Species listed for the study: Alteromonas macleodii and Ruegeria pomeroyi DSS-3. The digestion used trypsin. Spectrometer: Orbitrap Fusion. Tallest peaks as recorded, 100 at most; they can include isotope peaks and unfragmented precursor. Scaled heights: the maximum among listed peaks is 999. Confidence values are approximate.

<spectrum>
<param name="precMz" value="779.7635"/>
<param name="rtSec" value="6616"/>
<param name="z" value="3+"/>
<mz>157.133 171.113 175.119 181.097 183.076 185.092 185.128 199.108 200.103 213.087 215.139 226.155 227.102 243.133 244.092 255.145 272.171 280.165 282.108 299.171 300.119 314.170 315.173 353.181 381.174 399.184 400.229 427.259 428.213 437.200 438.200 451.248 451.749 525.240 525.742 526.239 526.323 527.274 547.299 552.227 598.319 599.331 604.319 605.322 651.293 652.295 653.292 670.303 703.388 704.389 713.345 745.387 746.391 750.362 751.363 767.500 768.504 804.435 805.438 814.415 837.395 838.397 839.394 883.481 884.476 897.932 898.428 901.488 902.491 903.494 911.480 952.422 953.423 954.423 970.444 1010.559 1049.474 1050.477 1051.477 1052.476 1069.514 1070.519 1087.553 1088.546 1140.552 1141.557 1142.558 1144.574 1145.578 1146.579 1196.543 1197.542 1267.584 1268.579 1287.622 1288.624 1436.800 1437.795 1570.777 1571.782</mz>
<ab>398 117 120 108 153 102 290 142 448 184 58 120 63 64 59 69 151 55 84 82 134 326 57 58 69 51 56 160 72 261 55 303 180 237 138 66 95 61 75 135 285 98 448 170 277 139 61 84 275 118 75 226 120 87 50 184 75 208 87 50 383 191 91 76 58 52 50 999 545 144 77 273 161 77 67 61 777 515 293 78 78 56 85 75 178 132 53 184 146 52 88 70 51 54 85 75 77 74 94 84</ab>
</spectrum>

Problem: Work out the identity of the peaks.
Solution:
175.119 y1 +R
272.171 y2 +P
400.229 y3 +Q
547.299 y4 +F
604.319 y5 +G
703.388 y6 +V
804.435 y7 +T
901.488 y8 +P
451.248 y8(2+)
1087.553 y10 +GE
1144.574 y11 +G
1570.777 y15
185.128 b2 +AI
314.170 b3 +E
427.259 b4 +I
526.323 b5 +V
767.500 b7 +KL
1436.800 b14
255.145 y2-NH3
883.481 y8-H2O
157.133 a2
244.092 int GGE
315.173 b3 isotope
451.749 y8(2+) isotope
605.322 y5 isotope
704.389 y6 isotope
768.504 b7 isotope
805.438 y7 isotope
902.491 y8 isotope
903.494 y8 2nd isotope
1145.578 y11 isotope
1146.579 y11 2nd isotope
1437.795 b14 isotope
1571.782 y15 isotope

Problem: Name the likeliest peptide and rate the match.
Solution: AIEIVKLPESLGGEPTVGFQPR [almost certain, 99%]
Probable second peptide in the scan: AQVEDPKSDVAFPDSVVDMMR (3+, m/z 779.37): b2 200.103, b3 299.171, b4 428.213, y3 437.200, y4 552.227, y5 651.293, y6 750.362, y7 837.395, y8 952.422, b9 970.444, y9 1049.474, b10 1069.514, b11 1140.552, y10 1196.543, y11 1267.584, b12 1287.622